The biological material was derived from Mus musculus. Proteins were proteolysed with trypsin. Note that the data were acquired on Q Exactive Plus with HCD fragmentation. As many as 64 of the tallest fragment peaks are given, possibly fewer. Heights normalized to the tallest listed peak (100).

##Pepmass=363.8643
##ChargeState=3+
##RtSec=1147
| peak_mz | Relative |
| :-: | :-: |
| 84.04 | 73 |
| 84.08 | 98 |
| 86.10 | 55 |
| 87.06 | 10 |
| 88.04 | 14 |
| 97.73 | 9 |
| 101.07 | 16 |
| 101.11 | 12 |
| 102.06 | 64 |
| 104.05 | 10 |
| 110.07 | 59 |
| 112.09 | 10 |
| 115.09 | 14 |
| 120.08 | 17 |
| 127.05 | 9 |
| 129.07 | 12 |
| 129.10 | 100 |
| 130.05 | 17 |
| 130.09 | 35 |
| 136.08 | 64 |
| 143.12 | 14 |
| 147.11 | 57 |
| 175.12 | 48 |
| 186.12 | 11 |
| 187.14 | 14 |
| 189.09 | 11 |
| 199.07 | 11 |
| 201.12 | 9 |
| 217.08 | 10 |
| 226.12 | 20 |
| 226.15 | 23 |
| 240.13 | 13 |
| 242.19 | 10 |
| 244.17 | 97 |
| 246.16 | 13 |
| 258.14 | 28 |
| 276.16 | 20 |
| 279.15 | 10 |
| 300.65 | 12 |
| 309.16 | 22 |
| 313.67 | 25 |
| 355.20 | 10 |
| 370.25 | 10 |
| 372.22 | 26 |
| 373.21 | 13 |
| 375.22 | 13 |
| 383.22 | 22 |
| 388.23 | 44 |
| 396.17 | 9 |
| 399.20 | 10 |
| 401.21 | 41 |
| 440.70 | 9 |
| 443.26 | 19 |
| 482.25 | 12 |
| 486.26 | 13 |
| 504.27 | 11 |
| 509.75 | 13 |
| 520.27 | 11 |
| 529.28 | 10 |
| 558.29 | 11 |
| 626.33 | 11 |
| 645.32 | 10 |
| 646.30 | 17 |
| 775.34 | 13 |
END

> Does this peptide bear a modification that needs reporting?
Negative.

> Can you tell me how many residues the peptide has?
9 residues in total.

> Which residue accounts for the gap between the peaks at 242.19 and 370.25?
Gap 128.06: glutamine (Q), residue mass 128.06.

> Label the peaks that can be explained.
147.11	y1 +K
276.16	y2 +E
375.22	y3 +V
504.27	y4 +E
242.19	b2 +KL
370.25	b3 +Q
129.10	y1-H2O
130.09	y1-NH3
258.14	y2-H2O
486.26	y4-H2O
101.11	a1
84.04	imm(E-H2O)
84.08	imm(K-NH3)
86.10	imm(L/I)
101.07	imm(Q)
102.06	imm(E)

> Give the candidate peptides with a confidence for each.
1) KLQSEEVEK: 0.99

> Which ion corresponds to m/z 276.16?
The signal at m/z 276.16 is annotated y2: the last 2 residues (EK), charge 1+.

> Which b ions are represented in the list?
b2 and b3.

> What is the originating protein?
Calcium/calmodulin-dependent protein kinase type IV (Camk4, P08414), residues 393 to 401.